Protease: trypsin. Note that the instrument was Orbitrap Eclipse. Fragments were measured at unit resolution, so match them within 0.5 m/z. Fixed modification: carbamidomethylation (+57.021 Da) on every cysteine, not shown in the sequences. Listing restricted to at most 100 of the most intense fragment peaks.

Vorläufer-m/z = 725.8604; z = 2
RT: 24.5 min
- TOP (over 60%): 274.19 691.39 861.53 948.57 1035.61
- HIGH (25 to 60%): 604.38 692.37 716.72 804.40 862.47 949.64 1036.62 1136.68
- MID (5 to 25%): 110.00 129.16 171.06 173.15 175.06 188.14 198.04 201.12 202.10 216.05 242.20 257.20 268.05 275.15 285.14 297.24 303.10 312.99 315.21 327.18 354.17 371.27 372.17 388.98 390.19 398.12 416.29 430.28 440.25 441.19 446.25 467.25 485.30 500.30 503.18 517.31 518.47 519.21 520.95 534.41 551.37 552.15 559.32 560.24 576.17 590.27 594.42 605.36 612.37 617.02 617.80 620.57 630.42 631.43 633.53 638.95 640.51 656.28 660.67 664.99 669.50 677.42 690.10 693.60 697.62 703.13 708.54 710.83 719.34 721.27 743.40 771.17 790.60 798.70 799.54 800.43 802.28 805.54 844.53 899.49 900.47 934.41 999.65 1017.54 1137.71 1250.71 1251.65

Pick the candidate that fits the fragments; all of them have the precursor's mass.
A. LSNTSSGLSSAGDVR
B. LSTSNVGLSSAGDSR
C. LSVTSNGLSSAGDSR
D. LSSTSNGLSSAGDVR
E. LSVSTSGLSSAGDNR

Choice A, LSNTSSGLSSAGDVR. Compare the matched b and y ions: 21 for A, 8 for B, 6 for C, 14 for D and 5 for E.

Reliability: 99%
Peak assignments:
1035.61,y11
948.57,y10
274.19,y2
691.39,y7
861.53,y9
1036.62,y11+i
949.64,y10+i
1136.68,y12
804.40,y8
716.72,parent-H2O^2
692.37,y7+i
604.38,y6
862.47,y9+i
1137.71,y12+i
201.12,b2
175.06,y1
173.15,a2
517.31,y5
617.02,y13-H2O^2
446.25,y4
1250.71,y13
416.29,b4
315.21,b3
297.24,b3-H2O
805.54,y8+i
372.17,y3-NH3
485.30,b5-H2O
605.36,y6+i
257.20,y2-NH3
669.50,y14^2
371.27,y3-H2O
743.40,b8-NH3
590.27,b6
844.53,y9-NH3
1017.54,y11-H2O
1251.65,y13+i
934.41,b10
500.30,y5-NH3
503.18,b5